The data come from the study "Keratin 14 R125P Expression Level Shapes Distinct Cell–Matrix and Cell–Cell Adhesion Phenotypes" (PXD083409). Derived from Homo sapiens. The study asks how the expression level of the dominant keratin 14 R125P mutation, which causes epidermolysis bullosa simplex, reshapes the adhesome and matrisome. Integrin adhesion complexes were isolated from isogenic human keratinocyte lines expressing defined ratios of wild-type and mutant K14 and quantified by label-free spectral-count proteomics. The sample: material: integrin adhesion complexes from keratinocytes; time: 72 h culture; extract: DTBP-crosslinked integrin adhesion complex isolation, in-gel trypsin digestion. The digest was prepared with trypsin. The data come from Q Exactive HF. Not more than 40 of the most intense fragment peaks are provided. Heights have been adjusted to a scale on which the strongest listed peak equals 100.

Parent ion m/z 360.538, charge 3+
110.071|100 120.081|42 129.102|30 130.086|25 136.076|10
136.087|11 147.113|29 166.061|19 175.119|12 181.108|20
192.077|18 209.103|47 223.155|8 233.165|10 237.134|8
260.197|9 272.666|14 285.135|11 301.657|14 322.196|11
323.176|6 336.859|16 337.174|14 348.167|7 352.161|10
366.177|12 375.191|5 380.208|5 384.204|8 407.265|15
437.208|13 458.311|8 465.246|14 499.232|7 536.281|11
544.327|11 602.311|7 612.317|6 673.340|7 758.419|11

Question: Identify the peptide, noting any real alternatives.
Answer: AHIDVHFLK (prob. 99%)

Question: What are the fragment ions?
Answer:
147.113 y1 +K
260.197 y2 +L
407.265 y3 +F
544.327 y4 +H
272.666 y4++
322.196 y5++ +V
758.419 y6 +D
336.859 y8+++ +HI
209.103 b2 +AH
536.281 b5 +IDV
673.340 b6 +H
337.174 b6++
129.102 y1-H2O
130.086 y1-NH3
181.108 a2
237.134 internal-VH
285.135 internal-HF
352.161 internal-DVH
366.177 internal-HID
384.204 internal-VHF
465.246 internal-HIDV
499.232 internal-DVHF
110.071 immonium H
120.081 immonium F